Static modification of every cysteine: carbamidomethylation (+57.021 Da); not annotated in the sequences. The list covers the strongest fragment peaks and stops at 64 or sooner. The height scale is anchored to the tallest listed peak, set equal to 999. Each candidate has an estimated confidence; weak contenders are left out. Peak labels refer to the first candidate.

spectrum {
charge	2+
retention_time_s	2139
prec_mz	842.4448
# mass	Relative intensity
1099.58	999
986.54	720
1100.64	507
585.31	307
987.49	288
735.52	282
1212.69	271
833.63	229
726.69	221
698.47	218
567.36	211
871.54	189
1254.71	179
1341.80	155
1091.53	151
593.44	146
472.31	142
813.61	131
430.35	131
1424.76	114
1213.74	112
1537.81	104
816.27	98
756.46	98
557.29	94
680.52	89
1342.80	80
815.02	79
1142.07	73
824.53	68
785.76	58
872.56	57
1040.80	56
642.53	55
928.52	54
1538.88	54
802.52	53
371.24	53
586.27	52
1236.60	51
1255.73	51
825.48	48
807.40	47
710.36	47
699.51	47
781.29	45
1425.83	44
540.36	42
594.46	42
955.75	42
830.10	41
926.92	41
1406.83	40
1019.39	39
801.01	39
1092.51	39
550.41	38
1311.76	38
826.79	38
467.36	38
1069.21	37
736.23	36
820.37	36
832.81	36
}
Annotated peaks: 1099.58 is y9, 986.54 is y8, 1100.64 is y9 13C, 585.31 is b5, 987.49 is y8 13C, 735.52 is y12++, 1212.69 is y10, 833.63 is p-H2O++, 698.47 is b6, 567.36 is b5-H2O, 871.54 is y7, 1254.71 is b10, 1341.80 is y11, 1091.53 is b9, 593.44 is y5, 472.31 is b4, 813.61 is b7, 430.35 is y4, 1424.76 is b12, 1213.74 is y10 13C, 1537.81 is b13, 756.46 is y6, 557.29 is a5, 680.52 is b6-H2O, 1342.80 is y11 13C, 872.56 is y7 13C, 928.52 is b8, 1538.88 is b13 13C, 586.27 is b5 13C, 1236.60 is b10-H2O, 1255.73 is b10 13C, 699.51 is b6 13C, 1425.83 is b12 13C, 594.46 is y5 13C, 1406.83 is b12-H2O, 1092.51 is b9 13C, 550.41 is y9++, 1311.76 is b11
Proposed peptides:
* LTQEIIDDYYGLLK	99%
Modified residues: none
Formula: C78H122N16O25
Calculated mass: 1682.8767 Da
Mass error: -1.0 ppm
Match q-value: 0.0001

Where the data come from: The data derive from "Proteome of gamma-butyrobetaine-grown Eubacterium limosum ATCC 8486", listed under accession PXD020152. This sample is of Eubacterium limosum origin. enzyme=trypsin. The peptides were measured on Orbitrap Fusion. MS2 resolution: low (0.5 m/z tolerance).